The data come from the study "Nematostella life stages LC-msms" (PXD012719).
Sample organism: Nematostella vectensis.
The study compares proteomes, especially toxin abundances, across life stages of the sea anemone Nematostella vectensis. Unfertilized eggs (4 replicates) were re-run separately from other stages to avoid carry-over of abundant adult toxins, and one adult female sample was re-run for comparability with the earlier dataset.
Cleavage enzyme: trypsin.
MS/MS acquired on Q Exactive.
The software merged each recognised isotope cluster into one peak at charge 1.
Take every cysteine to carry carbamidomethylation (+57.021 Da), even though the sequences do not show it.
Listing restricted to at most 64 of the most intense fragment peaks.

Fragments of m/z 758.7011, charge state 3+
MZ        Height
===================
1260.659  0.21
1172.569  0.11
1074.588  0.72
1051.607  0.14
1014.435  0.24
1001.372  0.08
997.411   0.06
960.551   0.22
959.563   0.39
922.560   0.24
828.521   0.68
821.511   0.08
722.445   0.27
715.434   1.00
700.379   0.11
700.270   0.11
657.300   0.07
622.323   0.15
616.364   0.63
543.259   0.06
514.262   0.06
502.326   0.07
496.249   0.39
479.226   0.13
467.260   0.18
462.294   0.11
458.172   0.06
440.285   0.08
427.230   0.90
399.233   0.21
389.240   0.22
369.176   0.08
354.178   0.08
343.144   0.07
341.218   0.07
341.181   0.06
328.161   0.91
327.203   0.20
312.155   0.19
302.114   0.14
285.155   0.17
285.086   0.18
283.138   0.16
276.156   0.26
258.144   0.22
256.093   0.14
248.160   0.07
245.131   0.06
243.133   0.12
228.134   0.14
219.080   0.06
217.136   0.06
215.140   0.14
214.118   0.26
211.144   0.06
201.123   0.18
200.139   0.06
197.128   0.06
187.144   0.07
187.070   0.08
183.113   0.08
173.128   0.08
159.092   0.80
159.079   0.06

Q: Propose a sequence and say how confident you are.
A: LSNPMNDGGQWDMLVNLIEK
Posterior probability: 0.99

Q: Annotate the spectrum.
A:
ion	m/z
imm W	159.092
a2	173.128
b2-H2O	183.113
NL-CO internal	200.139
b2	201.123
VN internal	214.118
IE-CO internal	215.140
ML-CO internal	217.136
NL internal	228.134
IE internal	243.133
ML internal	245.131
y2-H2O	258.144
y2	276.156
WD internal	302.114
LVN internal	327.203
NLI internal	341.218
NPM internal	343.144
y3	389.240
LVNL internal	440.285
PMND internal	458.172
y4	502.326
b5	543.259
y5	616.364
y10-NH3++	622.323
b6	657.300
y6	715.434
y7	828.521
y8	959.563
b10-NH3	997.411
b10	1014.435
y9	1074.588
y10	1260.659

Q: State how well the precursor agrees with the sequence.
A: With a calculated m/z of 758.7013, the error comes to -0.2 ppm.